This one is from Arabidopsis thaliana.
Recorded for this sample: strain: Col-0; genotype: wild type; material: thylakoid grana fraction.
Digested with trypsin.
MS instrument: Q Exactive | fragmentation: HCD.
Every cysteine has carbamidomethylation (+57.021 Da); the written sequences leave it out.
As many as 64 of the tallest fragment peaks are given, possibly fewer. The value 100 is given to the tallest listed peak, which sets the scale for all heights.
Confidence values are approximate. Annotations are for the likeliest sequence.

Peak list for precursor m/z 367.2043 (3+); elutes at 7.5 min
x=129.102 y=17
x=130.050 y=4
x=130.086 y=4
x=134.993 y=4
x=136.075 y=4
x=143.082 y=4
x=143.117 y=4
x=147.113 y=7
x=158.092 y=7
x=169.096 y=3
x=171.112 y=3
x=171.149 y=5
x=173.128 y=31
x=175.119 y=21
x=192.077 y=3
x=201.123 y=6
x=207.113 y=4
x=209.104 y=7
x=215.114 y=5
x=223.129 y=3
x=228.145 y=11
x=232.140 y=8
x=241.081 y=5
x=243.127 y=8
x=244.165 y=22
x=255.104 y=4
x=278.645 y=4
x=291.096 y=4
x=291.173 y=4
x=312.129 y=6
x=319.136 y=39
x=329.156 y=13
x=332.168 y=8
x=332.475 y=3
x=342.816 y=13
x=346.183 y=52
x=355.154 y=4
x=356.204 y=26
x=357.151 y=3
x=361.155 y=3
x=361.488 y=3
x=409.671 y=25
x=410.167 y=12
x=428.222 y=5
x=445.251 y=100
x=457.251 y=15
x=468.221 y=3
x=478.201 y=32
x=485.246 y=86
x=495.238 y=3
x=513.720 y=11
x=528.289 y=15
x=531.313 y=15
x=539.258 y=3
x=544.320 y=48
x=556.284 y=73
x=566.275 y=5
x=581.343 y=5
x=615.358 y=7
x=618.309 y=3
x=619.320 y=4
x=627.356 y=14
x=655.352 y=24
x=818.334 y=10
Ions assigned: 175.119 [y1] | 232.140 [y2] | 346.183 [y3] | 445.251 [y4] | 223.129 [y4^2+] | 544.320 [y5] | 615.358 [y6] | 228.145 [b2] | 356.204 [b3] | 485.246 [b4] | 243.127 [b4^2+] | 556.284 [b5] | 278.645 [b5^2+] | 655.352 [b6] | 158.092 [y1-NH3] | 215.114 [y2-NH3] | 329.156 [y3-NH3] | 428.222 [y4-NH3] | 468.221 [b4-NH3] | 539.258 [b5-NH3] | 457.251 [a4] | 528.289 [a5] | 627.356 [a6] | 143.117 [internal AV-CO] | 171.112 [internal AV]
Likeliest peptide: RAQEAVVNGR (prob. 99%)
Calculated mass: 1098.5894 Da | Matched intensity: 61% | Cleavages seen: 8 of 9 | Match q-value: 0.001 | Order not fixed by the main ion series: R1-A2